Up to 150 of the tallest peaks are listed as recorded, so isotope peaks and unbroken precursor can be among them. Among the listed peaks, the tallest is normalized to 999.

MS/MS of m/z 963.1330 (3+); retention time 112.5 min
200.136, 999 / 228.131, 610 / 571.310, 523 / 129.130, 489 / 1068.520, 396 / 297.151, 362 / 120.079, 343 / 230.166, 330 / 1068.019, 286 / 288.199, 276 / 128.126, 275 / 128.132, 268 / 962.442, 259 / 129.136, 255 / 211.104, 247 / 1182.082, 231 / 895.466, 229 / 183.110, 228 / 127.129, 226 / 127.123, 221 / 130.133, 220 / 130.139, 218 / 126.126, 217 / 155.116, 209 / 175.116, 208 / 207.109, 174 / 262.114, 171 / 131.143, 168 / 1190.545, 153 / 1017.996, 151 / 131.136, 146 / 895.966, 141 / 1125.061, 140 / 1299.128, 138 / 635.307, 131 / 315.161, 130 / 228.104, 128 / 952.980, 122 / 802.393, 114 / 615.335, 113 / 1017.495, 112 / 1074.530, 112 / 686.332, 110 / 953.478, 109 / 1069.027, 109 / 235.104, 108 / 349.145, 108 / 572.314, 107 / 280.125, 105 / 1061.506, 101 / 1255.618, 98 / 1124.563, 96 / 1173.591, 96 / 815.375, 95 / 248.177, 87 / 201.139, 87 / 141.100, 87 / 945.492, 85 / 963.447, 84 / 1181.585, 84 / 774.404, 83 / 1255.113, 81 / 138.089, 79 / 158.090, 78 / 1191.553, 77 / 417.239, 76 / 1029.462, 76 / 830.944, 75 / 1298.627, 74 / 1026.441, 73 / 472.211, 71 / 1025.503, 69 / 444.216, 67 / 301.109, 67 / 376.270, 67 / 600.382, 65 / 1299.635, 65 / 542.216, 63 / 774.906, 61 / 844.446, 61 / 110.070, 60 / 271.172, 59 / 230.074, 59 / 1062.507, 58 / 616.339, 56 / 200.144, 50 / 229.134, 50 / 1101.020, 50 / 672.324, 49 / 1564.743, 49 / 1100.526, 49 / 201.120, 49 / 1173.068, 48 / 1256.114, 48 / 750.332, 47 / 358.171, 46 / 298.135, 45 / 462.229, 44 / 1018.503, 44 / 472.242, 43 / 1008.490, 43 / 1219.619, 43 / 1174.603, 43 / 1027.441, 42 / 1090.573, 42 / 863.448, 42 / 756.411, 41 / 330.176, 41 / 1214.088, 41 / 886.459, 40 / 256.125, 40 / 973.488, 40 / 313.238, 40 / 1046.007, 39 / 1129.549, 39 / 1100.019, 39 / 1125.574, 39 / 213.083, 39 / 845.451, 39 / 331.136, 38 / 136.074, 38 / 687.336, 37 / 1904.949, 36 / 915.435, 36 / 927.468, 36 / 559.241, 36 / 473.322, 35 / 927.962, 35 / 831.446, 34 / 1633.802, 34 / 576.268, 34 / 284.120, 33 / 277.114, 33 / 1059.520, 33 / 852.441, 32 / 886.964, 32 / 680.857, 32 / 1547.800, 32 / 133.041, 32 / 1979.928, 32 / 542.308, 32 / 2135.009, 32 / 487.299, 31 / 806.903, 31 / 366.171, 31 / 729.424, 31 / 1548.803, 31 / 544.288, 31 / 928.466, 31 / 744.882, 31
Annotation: 120.079 imm F | 126.126 reporter | 127.123 reporter | 127.129 reporter | 128.126 reporter | 128.132 reporter | 129.130 reporter | 129.136 reporter | 130.133 reporter | 130.139 reporter | 131.136 reporter | 131.143 reporter | 158.090 y1-NH3 | 175.116 y1 | 200.136 a2 | 201.139 a2 iso1 | 211.104 b2-NH3 | 228.131 b2 | 229.134 b2 iso1 | 230.166 intact tag | 271.172 y2-NH3 | 288.199 y2 | 297.151 b3-H2O | 298.135 b3-NH3 | 315.161 b3 | 331.136 int SFN-H2O | 349.145 int SFN | 417.239 y3 | 444.216 b4-H2O | 462.229 b4 | 559.241 b5-NH3 | 571.310 y5-CH4SO | 572.314 y5-CH4SO iso1 | 576.268 b5 | 600.382 int ELK(tmt) | 635.307 y5 | 672.324 b6-NH3 | 686.332 y6-CH4SO | 687.336 y6-CH4SO iso1 | 729.424 int ELK(tmt)E | 750.332 y6 | 815.375 y7-CH4SO | 895.466 y13-CH4SO++ | 895.966 y13-CH4SO++ iso1 | 927.468 y13++ | 927.962 y13++ iso1 | 928.466 y13++ iso2 | 962.442 y8-CH4SO | 963.447 y8-CH4SO iso1 | 1026.441 y8 | 1027.441 y8 iso1 | 1061.506 y9-CH4SO | 1062.507 y9-CH4SO iso1 | 1068.019 y16-CH4SO++ | 1068.520 y16-CH4SO++ iso1 | 1069.027 y16-CH4SO++ iso2 | 1100.019 y16++ | 1100.526 y16++ iso1 | 1101.020 y16++ iso2 | 1190.545 y10-CH4SO | 1191.553 y10-CH4SO iso1 | 1547.800 y11-CH4SO | 1548.803 y11-CH4SO iso1 | 1904.949 y14-CH4SO
Best match: NLSFNITEDELK(tmt)EVFEDAM(ox)EIR - 0.99
Monoisotopic mass: 2886.4160 Da | Mass error: -13.4 ppm | Order taken from the database: N1-L2, T7-D9, E10-V14, F15-E16, A18-M19

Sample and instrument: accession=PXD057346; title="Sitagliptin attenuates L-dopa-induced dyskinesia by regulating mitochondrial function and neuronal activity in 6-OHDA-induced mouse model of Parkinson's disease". Origin (species): Mus musculus. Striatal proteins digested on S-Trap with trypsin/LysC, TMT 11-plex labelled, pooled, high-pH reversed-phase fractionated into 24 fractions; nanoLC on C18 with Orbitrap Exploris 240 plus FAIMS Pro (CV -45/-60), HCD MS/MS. Recorded for this sample: run type: fraction series; material: striatum; mixed conditions: vehicle + L-dopa and sitagliptin + L-dopa; fraction: fraction 07. Peptides were generated by digestion with trypsin. Instrument: Orbitrap Exploris 240; fragmentation: HCD.